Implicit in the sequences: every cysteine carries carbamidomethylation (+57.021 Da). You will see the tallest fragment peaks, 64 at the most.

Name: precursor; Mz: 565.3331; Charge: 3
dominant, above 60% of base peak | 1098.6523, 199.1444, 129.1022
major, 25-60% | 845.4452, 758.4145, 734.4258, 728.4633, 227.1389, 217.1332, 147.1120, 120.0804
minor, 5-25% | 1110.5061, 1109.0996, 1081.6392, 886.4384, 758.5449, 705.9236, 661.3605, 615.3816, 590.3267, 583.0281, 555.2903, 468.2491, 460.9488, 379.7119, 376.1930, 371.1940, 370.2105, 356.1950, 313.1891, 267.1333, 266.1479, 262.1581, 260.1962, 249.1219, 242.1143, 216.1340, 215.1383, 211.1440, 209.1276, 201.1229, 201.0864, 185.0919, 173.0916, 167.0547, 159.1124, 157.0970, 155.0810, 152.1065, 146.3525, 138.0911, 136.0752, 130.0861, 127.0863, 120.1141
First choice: [Delta:H(2)C(2)]-VTGPSKPSSVIQNIIK
How sure: strong
Mods: an acetaldehyde adduct on the N-terminus
Mass error: +0.0 ppm
Share of listed intensity explained: 59%
Protein match: SprC (sprC, A1E5U3)
Organism: Flavobacterium johnsoniae
Residues the ladder does not order: V1-T2, P4-S5, P7-V10, Q12-N13
Fragment ions: 147.1120 (y1); 260.1962 (y2); 615.3816 (y5); 728.4633 (y6); 1098.6523 (y10); 705.9236 (y13^2); 734.4258 (y14^2); 227.1389 (b2); 468.2491 (b5); 661.3605 (b13^2); 129.1022 (y1-H2O); 130.0861 (y1-NH3); 1081.6392 (y10-NH3); 209.1276 (b2-H2O); 266.1479 (b3-H2O); 199.1444 (a2); 127.0863 (GP-CO internal); 155.0810 (GP internal); 157.0970 (PS-CO internal); 185.0919 (PS internal); 216.1340 (SK internal); 242.1143 (GPS internal); 313.1891 (PSK internal); 356.1950 (IQN internal); 370.2105 (GPSK internal); 371.1940 (PSSV internal)

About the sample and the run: Sample from Flavobacterium johnsoniae. The sample: strain: CJ1827 (streptomycin-resistant derivative of ATCC 17061); material: cell lysate; medium: Casitone Yeast Extract (CYE); extract: anti-GFP co-immunoprecipitation after DSSO cross-linking. Protease for the digest: trypsin. Source instrument: Q Exactive Plus. Charge deconvolution was applied to those fragments whose charge was readable.